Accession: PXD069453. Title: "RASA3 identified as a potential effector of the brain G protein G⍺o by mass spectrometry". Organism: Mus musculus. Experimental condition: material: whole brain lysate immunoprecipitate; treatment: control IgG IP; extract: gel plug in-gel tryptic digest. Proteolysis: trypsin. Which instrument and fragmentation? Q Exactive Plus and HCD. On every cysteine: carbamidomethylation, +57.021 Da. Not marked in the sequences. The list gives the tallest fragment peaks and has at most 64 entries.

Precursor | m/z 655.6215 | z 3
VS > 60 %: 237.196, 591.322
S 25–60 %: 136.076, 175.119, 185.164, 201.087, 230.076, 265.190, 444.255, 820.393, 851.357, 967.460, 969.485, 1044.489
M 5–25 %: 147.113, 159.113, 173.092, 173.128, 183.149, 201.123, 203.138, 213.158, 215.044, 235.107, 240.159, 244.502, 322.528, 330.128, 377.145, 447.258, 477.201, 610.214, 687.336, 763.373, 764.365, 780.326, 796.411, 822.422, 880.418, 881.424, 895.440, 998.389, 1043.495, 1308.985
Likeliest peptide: YPDSM[+15.9949]LGAM[+15.9949]FGGDFPTAR
Match probability: 0.99
Runners-up: nothing close
Formula: C86H125N21O28S2
Calculated mass: 1963.8444 Da
Precursor mass error: -0.9 ppm
Organism: Mus musculus
Explained peaks: imm Y 136.076, y1 175.119, int(GGD) 230.076, int(FGGD) 377.145, y4 444.255, y5 591.322, b5 610.214, y7 763.373, b7 780.326, y8 820.393, b8 851.357, y9 967.460, b9 998.389